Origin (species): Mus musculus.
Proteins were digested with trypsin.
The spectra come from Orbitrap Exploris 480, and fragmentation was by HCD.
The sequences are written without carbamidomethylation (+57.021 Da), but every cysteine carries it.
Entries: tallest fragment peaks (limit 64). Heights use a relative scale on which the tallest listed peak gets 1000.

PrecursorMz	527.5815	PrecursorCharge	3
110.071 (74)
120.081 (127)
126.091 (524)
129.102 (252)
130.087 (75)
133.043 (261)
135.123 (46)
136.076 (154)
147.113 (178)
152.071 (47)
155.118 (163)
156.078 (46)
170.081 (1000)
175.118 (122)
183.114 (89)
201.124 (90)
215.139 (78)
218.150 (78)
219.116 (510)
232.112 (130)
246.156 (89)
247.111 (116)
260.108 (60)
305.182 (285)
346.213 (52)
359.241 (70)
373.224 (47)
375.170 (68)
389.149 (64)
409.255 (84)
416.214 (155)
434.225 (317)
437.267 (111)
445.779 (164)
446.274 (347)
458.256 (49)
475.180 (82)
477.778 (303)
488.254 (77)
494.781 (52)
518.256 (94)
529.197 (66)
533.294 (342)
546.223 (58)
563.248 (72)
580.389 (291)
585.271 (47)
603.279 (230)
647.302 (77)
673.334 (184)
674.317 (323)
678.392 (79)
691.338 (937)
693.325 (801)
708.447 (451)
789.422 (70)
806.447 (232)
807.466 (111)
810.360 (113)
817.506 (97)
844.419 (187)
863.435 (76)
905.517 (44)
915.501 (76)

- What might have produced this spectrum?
  1. KPFDDAK(+86.00)CVESAK (99%)

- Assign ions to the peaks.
  m/z 147.113: y1 +K
m/z 218.150: y2 +A
m/z 305.182: y3 +S
m/z 434.225: y4 +E
m/z 533.294: y5 +V
m/z 693.325: y6 +C
m/z 373.224: b3 +KPF
m/z 488.254: b4 +D
m/z 603.279: b5 +D
m/z 674.317: b6 +A
m/z 129.102: y1-H2O
m/z 130.087: y1-NH3
m/z 201.124: y2-NH3
m/z 416.214: y4-H2O
m/z 585.271: b5-H2O
m/z 389.149: int CVE
m/z 475.180: int PFDD
m/z 546.223: int PFDDA
m/z 120.081: imm F
m/z 133.043: imm C(cam)

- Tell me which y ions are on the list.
  y1, y2, y3, y4, y5 and y6.